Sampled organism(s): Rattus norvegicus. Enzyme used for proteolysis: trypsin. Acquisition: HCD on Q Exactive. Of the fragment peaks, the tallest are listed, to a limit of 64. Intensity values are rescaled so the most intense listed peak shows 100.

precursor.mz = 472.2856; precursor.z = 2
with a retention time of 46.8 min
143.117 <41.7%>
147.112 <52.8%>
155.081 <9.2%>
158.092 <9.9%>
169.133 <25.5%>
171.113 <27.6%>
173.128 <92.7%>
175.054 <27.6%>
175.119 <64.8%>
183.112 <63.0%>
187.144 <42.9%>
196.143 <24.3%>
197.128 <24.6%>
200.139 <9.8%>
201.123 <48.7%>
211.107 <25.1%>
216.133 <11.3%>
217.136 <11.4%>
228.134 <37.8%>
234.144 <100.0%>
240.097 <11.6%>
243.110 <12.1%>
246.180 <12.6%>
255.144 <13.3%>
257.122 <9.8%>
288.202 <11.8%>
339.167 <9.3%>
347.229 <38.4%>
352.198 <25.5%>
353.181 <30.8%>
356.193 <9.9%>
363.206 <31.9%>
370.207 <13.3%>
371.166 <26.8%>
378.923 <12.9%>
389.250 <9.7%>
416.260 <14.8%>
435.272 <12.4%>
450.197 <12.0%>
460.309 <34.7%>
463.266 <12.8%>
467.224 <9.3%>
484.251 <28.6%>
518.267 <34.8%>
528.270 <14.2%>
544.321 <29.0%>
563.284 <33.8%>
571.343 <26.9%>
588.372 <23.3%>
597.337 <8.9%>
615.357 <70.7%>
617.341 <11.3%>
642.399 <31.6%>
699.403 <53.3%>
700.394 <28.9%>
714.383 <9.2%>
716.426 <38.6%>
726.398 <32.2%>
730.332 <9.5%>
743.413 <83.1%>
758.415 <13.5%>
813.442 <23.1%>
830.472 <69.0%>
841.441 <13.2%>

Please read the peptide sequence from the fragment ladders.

Given a precursor m/z of 472.2856 and a charge of 2+, the neutral mass equals 942.557 Da.

y ions read from the C-terminal end; the starting point is water plus a proton (19.018):
y1 147.112: +128.094 = K
y2 234.144: +87.032 = S
y3 347.229: +113.085 = L/I
y4 460.309: +113.080 = L/I
y5 588.372: +128.063 = Q
y6 716.426: +128.054 = Q
y7 830.472: +114.046 = N
Subtract the last y ion from the whole peptide (MH+): 113.09 = L/I

Reading from the N-terminal end, the b series starts at a proton (1.007):
b2 228.134: +227.127 = perhaps A + R, or L/I + N, or Q + V (order unknown)
b3 356.193: +128.059 = Q
b4 484.251: +128.058 = Q
b5 597.337: +113.086 = L/I
Whole peptide (MH+, less water) minus the last b ion: 328.22 = a gap that this step does not resolve

Assigned peptide LNQQLISK, theoretical mass 942.550 Da. Telling L from I takes more than these masses.

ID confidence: fairly high
Ion assignments: [(147.11, "y1+"), (200.14, "a2+"), (211.11, "b2-NH3+"), (216.13, "y2-H2O+"), (228.13, "b2+"), (234.14, "y2+"), (339.17, "b3-NH3+"), (347.23, "y3+"), (356.19, "b3+"), (370.21, "internal-QQL"), (371.17, "internal-NQQ"), (460.31, "y4+"), (467.22, "b4-NH3+"), (484.25, "b4+"), (571.34, "y5-NH3+"), (588.37, "y5+"), (597.34, "b5+"), (699.40, "y6-NH3+"), (716.43, "y6+"), (813.44, "y7-NH3+"), (830.47, "y7+")]